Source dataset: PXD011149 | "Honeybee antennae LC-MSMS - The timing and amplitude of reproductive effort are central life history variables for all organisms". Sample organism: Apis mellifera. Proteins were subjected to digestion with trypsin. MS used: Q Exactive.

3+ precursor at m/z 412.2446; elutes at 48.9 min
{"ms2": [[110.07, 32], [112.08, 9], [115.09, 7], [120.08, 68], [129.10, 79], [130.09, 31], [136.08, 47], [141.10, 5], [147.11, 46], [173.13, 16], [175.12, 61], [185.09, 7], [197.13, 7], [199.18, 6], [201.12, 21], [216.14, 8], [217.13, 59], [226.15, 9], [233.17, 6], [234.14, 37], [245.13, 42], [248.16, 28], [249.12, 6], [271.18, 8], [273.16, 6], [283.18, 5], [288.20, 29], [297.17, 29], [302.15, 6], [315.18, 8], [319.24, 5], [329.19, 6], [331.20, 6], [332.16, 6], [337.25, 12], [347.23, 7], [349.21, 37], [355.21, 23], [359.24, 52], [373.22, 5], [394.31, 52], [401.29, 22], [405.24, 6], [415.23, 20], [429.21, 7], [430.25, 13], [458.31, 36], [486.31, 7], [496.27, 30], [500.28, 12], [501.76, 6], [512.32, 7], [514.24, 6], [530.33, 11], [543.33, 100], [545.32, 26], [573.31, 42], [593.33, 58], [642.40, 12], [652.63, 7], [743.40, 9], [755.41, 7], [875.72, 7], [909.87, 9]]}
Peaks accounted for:
Imm-F	120.08
y1-H2O	129.10
y1-NH3	130.09
y1	147.11
b2	226.15
y2	248.16
y5 2+	297.17
y3-H2O	331.20
y3	349.21
b3-H2O	355.21
b3	373.22
internal-PFLG	415.23
b4	486.31
y4	496.27
b5	543.33
y5	593.33
b6	642.40
Peptide candidates:
1. KPFLGVPFTTK (high, 99%)
Modified residues: none
Formula: C61H95N13O14
Theoretical neutral mass: 1233.7121 Da
Error: -0.1 ppm
Intensity explained: 42%
Backbone bonds with an ion: 9 of 10
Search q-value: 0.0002